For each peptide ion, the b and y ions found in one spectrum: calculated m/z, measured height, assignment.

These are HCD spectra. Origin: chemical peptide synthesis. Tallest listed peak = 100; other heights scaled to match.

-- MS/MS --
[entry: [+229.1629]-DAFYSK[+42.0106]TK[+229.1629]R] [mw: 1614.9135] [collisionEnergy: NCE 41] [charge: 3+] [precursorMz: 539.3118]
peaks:
(175.119,89) [y1],
(266.692,8) [y2(2+)],
(317.216,3) [y3(2+)],
(345.197,81) [b1],
(402.269,7) [y4(2+)],
(416.234,93) [b2],
(445.785,7) [y5(2+)],
(527.316,14) [y6(2+)],
(532.377,2) [y2],
(563.303,100) [b3],
(600.851,12) [y7(2+)],
(633.424,4) [y3],
(636.369,50) [y8(2+)],
(721.408,18) [b8(2+)],
(726.366,33) [b4],
(803.530,2) [y4],
(813.398,17) [b5],
(890.562,12) [y5],
(983.504,5) [b6],
(1053.625,8) [y6],
(1084.551,3) [b7],
(1200.694,3) [y7],
(1271.731,2) [y8]

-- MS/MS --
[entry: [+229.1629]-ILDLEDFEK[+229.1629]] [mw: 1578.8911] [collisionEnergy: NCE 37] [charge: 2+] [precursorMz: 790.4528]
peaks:
(343.254,67) [b1],
(376.276,51) [y1],
(456.338,26) [b2],
(505.318,17) [y2],
(571.365,100) [b3],
(652.387,59) [y3],
(684.449,17) [b4],
(767.414,25) [y4],
(813.492,20) [b5],
(896.456,19) [y5],
(928.519,48) [b6],
(1009.540,38) [y6],
(1075.587,10) [b7],
(1124.567,20) [y7],
(1204.630,11) [b8],
(1237.651,30) [y8]

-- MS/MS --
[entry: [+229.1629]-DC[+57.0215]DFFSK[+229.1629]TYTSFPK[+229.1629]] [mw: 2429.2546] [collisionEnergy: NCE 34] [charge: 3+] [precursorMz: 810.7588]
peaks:
(345.197,22) [b1],
(376.276,14) [y1],
(473.328,100) [y2],
(505.228,5) [b2],
(620.255,51) [b3],
(620.397,15) [y3],
(679.844,24) [b7(2+)],
(707.429,21) [y4],
(715.426,8) [y8(2+)],
(730.368,27) [b8(2+)],
(758.942,12) [y9(2+)],
(767.323,8) [b4],
(808.477,23) [y5],
(811.900,25) [b9(2+)],
(832.477,8) [y10(2+)],
(862.424,18) [b10(2+)],
(906.011,38) [y11(2+)],
(914.392,7) [b5],
(963.524,4) [y12(2+)],
(971.540,10) [y6],
(979.474,17) [b12(2+)],
(1001.424,3) [b6],
(1043.540,8) [y13(2+)],
(1072.588,7) [y7]

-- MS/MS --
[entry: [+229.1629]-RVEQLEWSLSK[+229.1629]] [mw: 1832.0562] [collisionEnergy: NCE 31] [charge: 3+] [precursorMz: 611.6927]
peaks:
(193.639,2) [b1(2+)],
(288.700,2) [y3(2+)],
(307.695,15) [b3(2+)],
(371.724,15) [b4(2+)],
(376.276,27) [y1],
(386.271,1) [b1],
(425.255,3) [y5(2+)],
(428.266,15) [b5(2+)],
(463.308,100) [y2],
(492.787,99) [b6(2+)],
(576.392,52) [y3],
(585.827,47) [b7(2+)],
(614.382,4) [b3],
(629.343,55) [b8(2+)],
(663.424,81) [y4],
(685.885,18) [b9(2+)],
(729.401,8) [b10(2+)],
(742.441,6) [b4],
(849.503,40) [y5],
(855.525,7) [b5],
(978.546,10) [y6],
(984.568,38) [b6],
(1091.630,3) [y7],
(1170.647,6) [b7],
(1219.688,3) [y8],
(1257.679,6) [b8],
(1370.763,1) [b9]

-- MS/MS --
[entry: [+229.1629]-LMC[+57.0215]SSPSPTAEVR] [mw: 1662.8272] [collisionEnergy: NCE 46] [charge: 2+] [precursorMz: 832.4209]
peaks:
(175.119,100) [y1],
(274.187,78) [y2],
(343.254,83) [b1],
(403.230,6) [y3],
(474.295,40) [b2],
(634.325,28) [b3],
(672.367,13) [y6],
(721.357,24) [b4],
(759.400,3) [y7],
(808.389,29) [b5],
(856.452,16) [y8],
(943.484,6) [y9],
(992.474,14) [b7],
(1030.516,4) [y10],
(1190.547,3) [y11]

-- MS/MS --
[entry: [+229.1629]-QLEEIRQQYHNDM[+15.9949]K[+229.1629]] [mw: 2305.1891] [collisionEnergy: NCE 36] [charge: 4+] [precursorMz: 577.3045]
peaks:
(262.159,2) [y2(2+)],
(319.673,2) [y3(2+)],
(358.229,26) [b1],
(376.276,55) [y1],
(376.694,2) [y4(2+)],
(445.224,5) [y5(2+)],
(471.313,21) [b2],
(499.795,14) [b6(2+)],
(518.946,11) [b10(3+)],
(523.311,14) [y2],
(526.607,6) [y10(3+)],
(526.755,2) [y6(2+)],
(556.960,24) [b11(3+)],
(563.825,17) [b7(2+)],
(595.302,25) [b12(3+)],
(600.355,31) [b3],
(627.854,97) [b8(2+)],
(638.338,12) [y3],
(650.330,2) [y13(3+)],
(709.385,100) [b9(2+)],
(729.398,53) [b4],
(752.381,10) [y4],
(777.915,25) [b10(2+)],
(834.936,4) [b11(2+)],
(842.482,7) [b5],
(892.450,7) [b12(2+)],
(1254.700,2) [b8],
(1417.764,3) [b9]

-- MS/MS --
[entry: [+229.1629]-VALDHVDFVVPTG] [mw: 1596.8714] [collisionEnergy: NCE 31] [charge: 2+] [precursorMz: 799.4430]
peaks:
(177.087,3) [y2],
(274.140,42) [y3],
(373.208,5) [y4],
(432.761,12) [b6(2+)],
(490.274,75) [b7(2+)],
(513.360,2) [b3],
(563.808,100) [b8(2+)],
(613.343,48) [b9(2+)],
(628.387,9) [b4],
(662.877,7) [b10(2+)],
(765.446,5) [b5],
(864.514,3) [b6],
(979.541,4) [b7],
(1126.609,4) [b8],
(1225.678,7) [b9],
(1324.746,9) [b10]

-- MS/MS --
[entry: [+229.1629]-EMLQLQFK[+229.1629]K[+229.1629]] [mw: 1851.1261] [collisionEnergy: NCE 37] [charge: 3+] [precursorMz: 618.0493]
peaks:
(359.213,90) [b1],
(367.270,8) [y2(2+)],
(376.276,89) [y1],
(440.805,34) [y3(2+)],
(490.253,76) [b2],
(504.834,36) [y4(2+)],
(561.376,29) [y5(2+)],
(603.337,84) [b3],
(625.405,49) [y6(2+)],
(681.947,56) [y7(2+)],
(731.396,100) [b4],
(733.534,23) [y2],
(738.936,38) [b8(2+)],
(747.468,69) [y8(2+)],
(844.480,41) [b5],
(880.602,45) [y3],
(972.539,39) [b6],
(1008.661,28) [y4],
(1119.607,19) [b7],
(1121.745,26) [y5],
(1249.803,15) [y6]

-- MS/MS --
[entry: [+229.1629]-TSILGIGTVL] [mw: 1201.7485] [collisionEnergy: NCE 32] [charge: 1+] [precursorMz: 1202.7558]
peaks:
(231.170,4) [y2],
(331.218,22) [b1],
(332.218,6) [y3],
(418.250,52) [b2],
(502.324,3) [y5],
(531.334,91) [b3],
(644.418,77) [b4],
(672.429,2) [y7],
(701.440,100) [b5],
(814.524,44) [b6],
(871.545,20) [b7],
(872.545,49) [y9],
(972.593,17) [b8],
(1071.661,5) [b9]

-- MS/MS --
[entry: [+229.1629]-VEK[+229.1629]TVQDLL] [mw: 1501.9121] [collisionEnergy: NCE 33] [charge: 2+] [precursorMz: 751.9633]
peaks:
(329.239,4) [b1],
(458.281,3) [b2],
(458.797,4) [b4(2+)],
(508.331,10) [b5(2+)],
(572.361,15) [b6(2+)],
(629.874,100) [b7(2+)],
(686.416,30) [b8(2+)],
(1015.655,1) [b5],
(1045.646,1) [y7],
(1174.688,2) [y8]

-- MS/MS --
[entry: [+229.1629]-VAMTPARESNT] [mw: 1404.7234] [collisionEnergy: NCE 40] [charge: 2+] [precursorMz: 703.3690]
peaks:
(120.066,4) [y1],
(234.108,3) [y2],
(329.239,92) [b1],
(400.276,78) [b2],
(438.215,4) [y8(2+)],
(478.781,16) [b7(2+)],
(531.316,69) [b3],
(543.302,6) [b8(2+)],
(586.818,6) [b9(2+)],
(606.284,3) [y5],
(632.364,100) [b4],
(643.840,10) [b10(2+)],
(677.321,3) [y6],
(774.374,26) [y7],
(800.454,16) [b6],
(875.422,9) [y8],
(1006.462,12) [y9],
(1077.499,37) [y10]